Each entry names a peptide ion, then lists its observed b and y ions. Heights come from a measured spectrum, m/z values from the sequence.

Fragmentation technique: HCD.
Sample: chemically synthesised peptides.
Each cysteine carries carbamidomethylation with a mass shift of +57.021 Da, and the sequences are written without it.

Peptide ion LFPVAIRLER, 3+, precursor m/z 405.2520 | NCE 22
m/z: 175.119; Int: 122 (y1)
m/z: 261.160; Int: 750 (b2)
m/z: 379.238; Int: 182 (y6(2+))
m/z: 428.772; Int: 179 (y7(2+))
m/z: 477.298; Int: 10000 (y8(2+))
m/z: 550.832; Int: 429 (y9(2+))

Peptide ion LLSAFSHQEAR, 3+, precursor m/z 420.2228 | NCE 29
m/z: 175.119; Int: 3296 (y1)
m/z: 227.175; Int: 1824 (b2)
m/z: 246.156; Int: 1716 (y2)
m/z: 320.662; Int: 1473 (y5(2+))
m/z: 364.178; Int: 1799 (y6(2+))
m/z: 437.712; Int: 2144 (y7(2+))
m/z: 473.230; Int: 2079 (y8(2+))
m/z: 503.257; Int: 2396 (y4)
m/z: 516.747; Int: 10000 (y9(2+))
m/z: 573.289; Int: 3928 (y10(2+))
m/z: 640.316; Int: 1323 (y5)
m/z: 727.348; Int: 2642 (y6)

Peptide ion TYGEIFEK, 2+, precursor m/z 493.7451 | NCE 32
m/z: 147.113; Int: 1464 (y1)
m/z: 265.118; Int: 1425 (b2)
m/z: 276.155; Int: 1776 (y2)
m/z: 322.140; Int: 294 (b3)
m/z: 423.224; Int: 3499 (y3)
m/z: 443.221; Int: 351 (y7(2+))
m/z: 451.182; Int: 153 (b4)
m/z: 536.308; Int: 1801 (y4)
m/z: 564.266; Int: 34 (b5)
m/z: 665.350; Int: 580 (y5)
m/z: 711.335; Int: 31 (b6)
m/z: 722.372; Int: 10000 (y6)
m/z: 885.435; Int: 1283 (y7)